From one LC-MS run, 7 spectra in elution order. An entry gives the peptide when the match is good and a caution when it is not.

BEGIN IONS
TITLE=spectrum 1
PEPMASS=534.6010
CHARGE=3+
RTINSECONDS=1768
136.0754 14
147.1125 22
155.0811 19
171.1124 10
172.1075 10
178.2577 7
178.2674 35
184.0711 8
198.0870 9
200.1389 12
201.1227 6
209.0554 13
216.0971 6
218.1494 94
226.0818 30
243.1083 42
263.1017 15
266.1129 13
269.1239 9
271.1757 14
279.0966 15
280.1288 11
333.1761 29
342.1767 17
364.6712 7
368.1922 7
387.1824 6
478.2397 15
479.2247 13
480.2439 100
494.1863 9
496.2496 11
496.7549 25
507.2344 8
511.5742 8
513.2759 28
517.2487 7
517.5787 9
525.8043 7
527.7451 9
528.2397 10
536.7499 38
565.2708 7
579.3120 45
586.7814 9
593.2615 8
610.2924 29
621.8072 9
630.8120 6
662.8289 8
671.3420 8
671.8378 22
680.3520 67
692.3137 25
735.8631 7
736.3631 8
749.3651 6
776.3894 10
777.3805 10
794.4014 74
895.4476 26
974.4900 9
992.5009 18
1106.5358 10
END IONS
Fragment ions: no ion series assigned
Call: none found

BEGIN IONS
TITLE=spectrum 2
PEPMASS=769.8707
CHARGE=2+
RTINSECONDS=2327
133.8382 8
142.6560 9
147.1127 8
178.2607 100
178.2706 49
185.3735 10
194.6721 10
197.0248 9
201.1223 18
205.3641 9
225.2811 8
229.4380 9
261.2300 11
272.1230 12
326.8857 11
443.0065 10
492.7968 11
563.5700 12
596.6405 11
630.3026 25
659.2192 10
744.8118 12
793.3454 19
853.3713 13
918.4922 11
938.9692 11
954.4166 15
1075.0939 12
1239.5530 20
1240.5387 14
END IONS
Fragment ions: 147.1127: y1+ +K, 853.3713: y8+, 954.4166: y9+ +T, 1239.5530: y12+ +GDI, 201.1223: b2+ +VT
Call: VTVGDITC[Carbamidomethyl]TGE[Methyl]GTSK
Estimated confidence: 0.35

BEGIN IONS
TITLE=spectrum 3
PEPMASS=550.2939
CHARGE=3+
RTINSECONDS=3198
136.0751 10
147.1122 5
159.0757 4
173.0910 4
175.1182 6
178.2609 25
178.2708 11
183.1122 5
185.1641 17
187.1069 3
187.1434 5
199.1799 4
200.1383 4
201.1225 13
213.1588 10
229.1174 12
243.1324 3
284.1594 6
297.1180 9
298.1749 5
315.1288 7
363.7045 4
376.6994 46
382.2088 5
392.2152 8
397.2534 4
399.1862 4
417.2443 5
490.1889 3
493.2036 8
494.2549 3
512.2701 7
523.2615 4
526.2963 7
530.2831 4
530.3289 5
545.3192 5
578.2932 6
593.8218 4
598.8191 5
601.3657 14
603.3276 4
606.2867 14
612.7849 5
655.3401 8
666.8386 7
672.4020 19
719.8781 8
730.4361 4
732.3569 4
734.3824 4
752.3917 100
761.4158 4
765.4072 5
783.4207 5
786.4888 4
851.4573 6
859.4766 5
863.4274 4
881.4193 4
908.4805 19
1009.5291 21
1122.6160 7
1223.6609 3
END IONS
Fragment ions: 147.1122: y1+ +K, 881.4193: y7+, 612.7849: y10++ +VDE, 213.1588: b2+ +VL, 200.1383: y2-H2O+, 201.1225: y2-NH3+, 863.4274: y7-H2O+, 185.1641: a2+
Call: VLLVVDEPH[Carbamidomethyl]ADWAK
Estimated confidence: 0.30

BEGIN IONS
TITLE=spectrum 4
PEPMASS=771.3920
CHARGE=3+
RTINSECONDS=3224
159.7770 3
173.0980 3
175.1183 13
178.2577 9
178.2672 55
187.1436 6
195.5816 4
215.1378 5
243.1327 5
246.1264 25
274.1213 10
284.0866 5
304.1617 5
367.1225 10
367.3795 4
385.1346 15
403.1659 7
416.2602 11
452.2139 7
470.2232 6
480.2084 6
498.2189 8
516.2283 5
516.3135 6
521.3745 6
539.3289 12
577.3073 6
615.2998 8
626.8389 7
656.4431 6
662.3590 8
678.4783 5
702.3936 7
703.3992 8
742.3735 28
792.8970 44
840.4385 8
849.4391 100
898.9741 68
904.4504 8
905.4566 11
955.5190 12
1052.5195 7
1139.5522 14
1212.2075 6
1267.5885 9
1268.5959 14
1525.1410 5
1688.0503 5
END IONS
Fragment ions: 175.1183: y1+ +R, 416.2602: y3+ +QI, 577.3073: y10++, 626.8389: y11++ +V, 662.3590: y12++ +A, 742.3735: y13++ +C[Carbamidomethyl], 792.8970: y14++ +T, 849.4391: y15++ +L, 898.9741: y16++ +V, 955.5190: y17++ +L, 516.2283: b5+, 615.2998: b6+ +V, 840.4385: y15-H2O++, 284.0866: b3-H2O+, 385.1346: b4-H2O+, 498.2189: b5-H2O+, 187.1436: int. TL-CO, 215.1378: int. TL
Call: EGDTLVLTC[Carbamidomethyl]AVTGNPRPN[Deamidated]QIR
Estimated confidence: 0.75
Alternatives: EGDTLVLTC[Carbamidomethyl]AVTGN[Deamidated]PRPNQIR, probability 0.20

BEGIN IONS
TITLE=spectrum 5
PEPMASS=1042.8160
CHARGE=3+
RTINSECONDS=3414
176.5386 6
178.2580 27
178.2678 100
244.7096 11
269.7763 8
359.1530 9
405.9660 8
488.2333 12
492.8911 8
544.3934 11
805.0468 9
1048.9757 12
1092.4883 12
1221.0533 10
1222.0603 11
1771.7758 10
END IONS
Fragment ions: 488.2333: y4+, 1771.7758: y15+, 1048.9757: y18++ +PEV, 1092.4883: y19++ +S, 1221.0533: y22++ +ASV, 359.1530: int. SAEA
Call: VSAEAEVASVSPEVTQE[Methyl]VVEEHC[Carbamidomethyl]ASPEDK
Estimated confidence: 0.10
Alternatives: VSAEAEVASVSPEVTQEVVE[Methyl]EHC[Carbamidomethyl]ASPEDK, probability 0.10; VSAEAEVASVSPEVTQEVVEE[Methyl]HC[Carbamidomethyl]ASPEDK, probability 0.10

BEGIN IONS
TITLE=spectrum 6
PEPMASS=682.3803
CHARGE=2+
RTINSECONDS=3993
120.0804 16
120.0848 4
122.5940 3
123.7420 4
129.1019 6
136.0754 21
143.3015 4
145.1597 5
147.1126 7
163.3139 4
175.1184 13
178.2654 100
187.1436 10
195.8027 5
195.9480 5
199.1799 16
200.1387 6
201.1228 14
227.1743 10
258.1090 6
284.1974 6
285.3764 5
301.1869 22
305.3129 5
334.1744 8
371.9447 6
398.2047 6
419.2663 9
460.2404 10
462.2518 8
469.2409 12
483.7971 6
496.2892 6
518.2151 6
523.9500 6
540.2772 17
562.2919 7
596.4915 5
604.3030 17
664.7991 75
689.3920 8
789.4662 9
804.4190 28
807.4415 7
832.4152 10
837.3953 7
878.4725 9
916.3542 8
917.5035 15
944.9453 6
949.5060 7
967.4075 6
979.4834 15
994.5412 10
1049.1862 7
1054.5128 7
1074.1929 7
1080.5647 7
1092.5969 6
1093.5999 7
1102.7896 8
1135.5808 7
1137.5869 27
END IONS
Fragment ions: 175.1184: y1+ +R, 689.3920: y6+, 804.4190: y7+ +N[Deamidated], 917.5035: y8+ +L, 1080.5647: y9+ +Y, 1137.5869: y10+ +G, 227.1743: b2+ +IL, 284.1974: b3+ +G, 199.1799: a2+, 334.1744: int. LGY, 136.0754: immonium Y
Call: ILGYLN[Deamidated]SNILSR
Estimated confidence: 0.95
PTMs: deamidation on N6
Calculated mass: 1362.7507 Da
Precursor mass error: -3.4 ppm
Residues whose order the peaks leave open: S7-S11

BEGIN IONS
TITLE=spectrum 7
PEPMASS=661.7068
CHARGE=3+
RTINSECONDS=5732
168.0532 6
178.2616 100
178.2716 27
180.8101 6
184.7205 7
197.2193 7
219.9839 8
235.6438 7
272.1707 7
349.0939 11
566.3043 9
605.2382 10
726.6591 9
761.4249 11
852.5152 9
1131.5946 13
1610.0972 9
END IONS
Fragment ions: 272.1707: y2+ +PR, 761.4249: y6+, 1131.5946: y9+ +PC[Carbamidomethyl]L, 566.3043: y9++, 852.5152: b9+
Call: AALAELVALPC[Carbamidomethyl]LFTLQPR
Estimated confidence: 0.60

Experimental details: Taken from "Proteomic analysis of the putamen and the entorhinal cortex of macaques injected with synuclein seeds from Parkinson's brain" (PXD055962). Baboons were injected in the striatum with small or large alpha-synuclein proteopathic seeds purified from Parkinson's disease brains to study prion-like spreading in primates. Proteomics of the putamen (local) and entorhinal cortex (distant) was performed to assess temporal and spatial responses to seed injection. Experimental condition: organism: Papio (baboon). The proteins underwent trypsin digestion. For these measurements the instrument was Orbitrap Fusion Lumos and fragmentation was done by HCD.